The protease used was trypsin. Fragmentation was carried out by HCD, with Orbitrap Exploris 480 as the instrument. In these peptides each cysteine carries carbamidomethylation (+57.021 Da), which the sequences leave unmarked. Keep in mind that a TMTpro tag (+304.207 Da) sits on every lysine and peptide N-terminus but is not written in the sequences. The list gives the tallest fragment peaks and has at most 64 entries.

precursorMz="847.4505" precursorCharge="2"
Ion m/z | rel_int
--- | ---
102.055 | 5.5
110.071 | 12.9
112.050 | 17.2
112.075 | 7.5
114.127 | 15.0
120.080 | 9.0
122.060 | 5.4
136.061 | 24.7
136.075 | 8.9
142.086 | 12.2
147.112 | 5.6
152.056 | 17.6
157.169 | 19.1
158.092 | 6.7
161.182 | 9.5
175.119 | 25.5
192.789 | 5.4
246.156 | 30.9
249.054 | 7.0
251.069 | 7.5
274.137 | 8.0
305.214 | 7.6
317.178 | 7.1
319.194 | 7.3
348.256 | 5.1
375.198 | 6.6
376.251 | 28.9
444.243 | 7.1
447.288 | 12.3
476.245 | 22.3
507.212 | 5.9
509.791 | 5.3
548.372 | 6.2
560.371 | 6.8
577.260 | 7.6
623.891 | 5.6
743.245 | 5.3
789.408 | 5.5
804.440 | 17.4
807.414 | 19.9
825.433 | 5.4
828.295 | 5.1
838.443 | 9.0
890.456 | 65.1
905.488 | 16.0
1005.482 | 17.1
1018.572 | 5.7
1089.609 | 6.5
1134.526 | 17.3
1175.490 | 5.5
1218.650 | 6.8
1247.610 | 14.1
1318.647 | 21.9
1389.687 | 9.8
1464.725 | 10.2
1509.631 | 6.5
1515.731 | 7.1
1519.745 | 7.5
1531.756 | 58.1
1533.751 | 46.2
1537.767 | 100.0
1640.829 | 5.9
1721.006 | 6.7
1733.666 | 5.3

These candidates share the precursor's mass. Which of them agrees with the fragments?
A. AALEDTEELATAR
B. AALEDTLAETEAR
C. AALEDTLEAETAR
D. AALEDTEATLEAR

Option B, AALEDTLAETEAR. Matched b and y ions stand at 13 for A, 18 for B, 16 for C and 14 for D.

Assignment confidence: 99%
Peak annotations: 102.055 imm E, 158.092 y1-NH3, 175.119 y1, 246.156 y2, 305.214 intact tag, 348.256 a1, 375.198 y3, 376.251 b1, 447.288 b2, 476.245 y4, 560.371 b3, 789.408 y7, 804.440 b5, 838.443 prec-H2O^2, 890.456 y8, 905.488 b6, 1005.482 y9, 1018.572 b7, 1089.609 b8, 1134.526 y10, 1218.650 b9, 1247.610 y11, 1318.647 y12